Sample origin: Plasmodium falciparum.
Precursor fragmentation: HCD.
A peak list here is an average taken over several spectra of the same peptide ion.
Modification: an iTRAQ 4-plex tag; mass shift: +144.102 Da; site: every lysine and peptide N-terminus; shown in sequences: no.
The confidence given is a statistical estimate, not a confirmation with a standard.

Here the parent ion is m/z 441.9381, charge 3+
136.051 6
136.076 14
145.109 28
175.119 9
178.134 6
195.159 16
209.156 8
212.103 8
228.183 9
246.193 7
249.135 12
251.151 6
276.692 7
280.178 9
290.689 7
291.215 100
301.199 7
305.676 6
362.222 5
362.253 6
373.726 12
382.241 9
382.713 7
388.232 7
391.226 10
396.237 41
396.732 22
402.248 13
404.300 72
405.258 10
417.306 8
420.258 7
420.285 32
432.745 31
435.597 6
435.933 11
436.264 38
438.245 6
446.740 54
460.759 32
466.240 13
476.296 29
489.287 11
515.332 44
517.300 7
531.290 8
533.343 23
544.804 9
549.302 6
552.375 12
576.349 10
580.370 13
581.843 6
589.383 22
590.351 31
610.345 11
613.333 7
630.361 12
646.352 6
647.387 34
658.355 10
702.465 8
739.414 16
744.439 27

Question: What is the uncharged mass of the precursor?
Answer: First m/z − 1.00728, then × 3: 1322.792 Da.

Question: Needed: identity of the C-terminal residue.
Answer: It is lysine (K).

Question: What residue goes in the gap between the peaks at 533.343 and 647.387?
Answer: A gap of 114.044 fits asparagine (N), residue mass 114.043.

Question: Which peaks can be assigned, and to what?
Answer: y1 291.215 | y2 404.300 | y3 533.343 | y4 647.387 | y5 744.439 | b1 417.306 | b1^2+ 209.156 | b2 580.370 | b2^2+ 290.689 | b4^2+ 396.237 | b5^2+ 460.759 | b6^2+ 517.300 | y3-H2O 515.332 | y4-NH3 630.361 | a2 552.375 | precursor-H2O^3+ 435.933 | precursor-NH3^3+ 436.264 | internal PN 212.103 | immonium Y 136.076 | tag ion 145.109 | b4^2+ isotope 396.732

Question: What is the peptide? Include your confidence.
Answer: KYPNELK 0.99